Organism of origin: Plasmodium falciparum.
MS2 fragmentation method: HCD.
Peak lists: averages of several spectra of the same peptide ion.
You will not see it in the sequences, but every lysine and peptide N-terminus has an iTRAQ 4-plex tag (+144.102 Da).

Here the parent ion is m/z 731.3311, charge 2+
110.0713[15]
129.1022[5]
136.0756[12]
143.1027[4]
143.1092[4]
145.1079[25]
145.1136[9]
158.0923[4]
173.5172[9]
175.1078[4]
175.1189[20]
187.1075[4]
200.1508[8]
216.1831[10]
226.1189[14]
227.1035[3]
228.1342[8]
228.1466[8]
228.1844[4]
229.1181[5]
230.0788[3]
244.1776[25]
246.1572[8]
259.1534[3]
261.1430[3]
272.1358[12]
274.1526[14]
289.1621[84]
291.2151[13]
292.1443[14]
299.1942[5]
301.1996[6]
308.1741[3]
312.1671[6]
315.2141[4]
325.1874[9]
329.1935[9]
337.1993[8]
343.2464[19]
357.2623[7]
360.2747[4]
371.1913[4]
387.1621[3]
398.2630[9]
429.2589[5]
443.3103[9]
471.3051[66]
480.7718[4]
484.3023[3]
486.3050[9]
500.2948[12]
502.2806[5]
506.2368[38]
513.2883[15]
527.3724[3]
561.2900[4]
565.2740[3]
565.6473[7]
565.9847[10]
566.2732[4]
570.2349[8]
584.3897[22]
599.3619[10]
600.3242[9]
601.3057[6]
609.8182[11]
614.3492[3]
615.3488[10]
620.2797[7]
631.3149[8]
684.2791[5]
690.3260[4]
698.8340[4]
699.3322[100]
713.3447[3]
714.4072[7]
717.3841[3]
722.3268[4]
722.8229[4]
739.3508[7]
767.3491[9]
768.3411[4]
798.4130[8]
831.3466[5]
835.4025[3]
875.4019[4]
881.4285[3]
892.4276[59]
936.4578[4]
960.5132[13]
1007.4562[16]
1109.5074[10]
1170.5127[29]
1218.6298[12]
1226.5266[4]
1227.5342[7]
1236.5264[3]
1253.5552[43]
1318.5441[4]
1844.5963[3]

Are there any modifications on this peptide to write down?
Yes, it is modified: oxidation on M1.

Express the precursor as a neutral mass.
By the relation M = (m/z − 1.00728) × 2, M is 1460.648 Da.

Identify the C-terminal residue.
That is arginine (R).

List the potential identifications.
M[Oxidation]YDGGFLNDNR
Conf.: near certain

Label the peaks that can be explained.
175.1189 y1+, 289.1621 y2+, 631.3149 y5+, 835.4025 y7+, 892.4276 y8+, 1007.4562 y9+, 1170.5127 y10+, 292.1443 b1+, 570.2349 b3+, 684.2791 b5+, 831.3466 b6+, 158.0923 y1-NH3+, 272.1358 y2-NH3+, 387.1621 y3-NH3+, 875.4019 y8-NH3+, 506.2368 b3-CH4SO+, 620.2797 b5-CH4SO+, 767.3491 b6-CH4SO+, 1109.5074 b9-CH4SO+, 699.3322 prec-CH4SO++, 722.3268 prec-H2O++, 722.8229 prec-NH3++, 230.0788 internal DGG, 136.0756 immonium Y, 145.1079 tag ion, 768.3411 b6-CH4SO+ iso1

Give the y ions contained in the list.
y1, y2, y5, y7, y8, y9 and y10.

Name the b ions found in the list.
b1, b3, b5 and b6.